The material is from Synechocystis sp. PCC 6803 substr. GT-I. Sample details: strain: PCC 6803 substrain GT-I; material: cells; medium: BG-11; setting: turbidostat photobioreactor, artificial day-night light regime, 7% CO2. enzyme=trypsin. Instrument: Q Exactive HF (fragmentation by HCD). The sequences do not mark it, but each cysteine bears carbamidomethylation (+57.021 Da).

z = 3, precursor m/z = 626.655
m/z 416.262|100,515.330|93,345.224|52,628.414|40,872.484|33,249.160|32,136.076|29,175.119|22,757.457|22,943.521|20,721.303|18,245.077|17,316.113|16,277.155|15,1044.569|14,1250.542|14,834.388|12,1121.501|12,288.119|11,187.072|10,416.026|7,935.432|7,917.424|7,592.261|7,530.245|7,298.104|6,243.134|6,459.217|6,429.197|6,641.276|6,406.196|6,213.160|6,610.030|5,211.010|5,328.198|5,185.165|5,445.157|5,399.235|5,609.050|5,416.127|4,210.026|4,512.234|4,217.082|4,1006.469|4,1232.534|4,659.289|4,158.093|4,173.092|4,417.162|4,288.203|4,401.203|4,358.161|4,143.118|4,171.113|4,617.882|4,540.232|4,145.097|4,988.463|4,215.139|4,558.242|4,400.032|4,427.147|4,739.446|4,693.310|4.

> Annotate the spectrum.
Y immonium 136.076
int VA-CO 143.118
int TA-CO 145.097
y1-NH3 158.093
int VA 171.113
int TA 173.092
y1 175.119
int LV-CO 185.165
int EG 187.072
int LV 213.160
int LT 215.139
int DE-CO 217.082
int LE 243.134
int DE 245.077
a2 249.160
b2 277.155
int TAD 288.119
y2 288.203
int EGE-H2O 298.104
int EGE 316.113
y3-NH3 328.198
y3 345.224
int DEL 358.161
y4-NH3 399.235
int LTAD 401.203
b3 406.196
y4 416.262
int TADE 417.162
int LEGE 429.197
int EGEE 445.157
y5 515.330
b5 592.261
y6 628.414
a6 693.310
b6 721.303
y7-H2O 739.446
y7 757.457
b7 834.388
y8 872.484
b8-H2O 917.424
b8 935.432
y9 943.521
b9-H2O 988.463
b9 1006.469
y10 1044.569
b10 1121.501
b11-H2O 1232.534
b11 1250.542

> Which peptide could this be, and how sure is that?
YLEGEELTADELVAGLR
Assignment confidence: 99%